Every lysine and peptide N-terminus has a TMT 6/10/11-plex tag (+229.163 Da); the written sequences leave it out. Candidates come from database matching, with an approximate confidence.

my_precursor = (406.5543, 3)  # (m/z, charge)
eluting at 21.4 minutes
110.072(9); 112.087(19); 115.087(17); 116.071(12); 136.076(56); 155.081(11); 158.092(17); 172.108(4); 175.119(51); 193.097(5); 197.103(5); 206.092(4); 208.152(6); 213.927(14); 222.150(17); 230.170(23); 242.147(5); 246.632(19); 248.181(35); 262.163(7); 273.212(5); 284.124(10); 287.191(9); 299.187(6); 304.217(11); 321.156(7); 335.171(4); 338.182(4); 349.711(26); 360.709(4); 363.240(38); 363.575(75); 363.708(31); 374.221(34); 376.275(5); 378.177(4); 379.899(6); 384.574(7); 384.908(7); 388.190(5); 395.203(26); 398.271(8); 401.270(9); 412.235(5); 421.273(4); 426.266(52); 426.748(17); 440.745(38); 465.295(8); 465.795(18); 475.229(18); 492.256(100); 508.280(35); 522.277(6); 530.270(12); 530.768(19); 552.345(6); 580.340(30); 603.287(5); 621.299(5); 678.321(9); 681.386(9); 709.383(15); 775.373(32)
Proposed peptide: GRPGEPGYR - 0.99
Elemental formula: C50[13C]4H85N16[15N]O15
Calculated mass: 1216.6516 Da
Precursor mass error: -8.6 ppm
Share of listed intensity explained: 57%
Bond coverage: 8 of 8
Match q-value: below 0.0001
Protein: inorganic diphosphatase (PPA2, A0A3Q2I8U5)
Organism: Equus caballus
Precursor neutral mass: 1216.641 Da
Order not shown by the fragments: none
Explained peaks: R-NH3 immonium 112.09; Y immonium 136.08; PG internal 155.08; y1-NH3 158.09; y1 175.12; b2^2 222.15; cleaved tag 230.17; y4^2 246.63; b3-NH3^2 262.16; PGE internal 284.12; b1 287.19; b4^2 299.19; y2-NH3 321.16; y2 338.18; b5^2 363.71; y3-NH3 378.18; y7^2 388.19; y3 395.20; b6^2 412.24; b2-NH3 426.27; b7^2 440.75; y4-NH3 475.23; y4 492.26; b8^2 522.28; b4-NH3 580.34; y5-H2O 603.29; y5 621.30; y6 678.32; b5-NH3 709.38; y7 775.37

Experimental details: Sampled organism(s): Equus caballus. Recorded for this sample: strain: Warmblood; material: gluteus medius muscle; mixed groups: myofibrillar myopathy and control horses in one TMT10 set; extract: RIPA buffer protein extract, tryptic peptides. Peptides were produced with trypsin as the protease. Measurements were performed with Q Exactive HF as the instrument.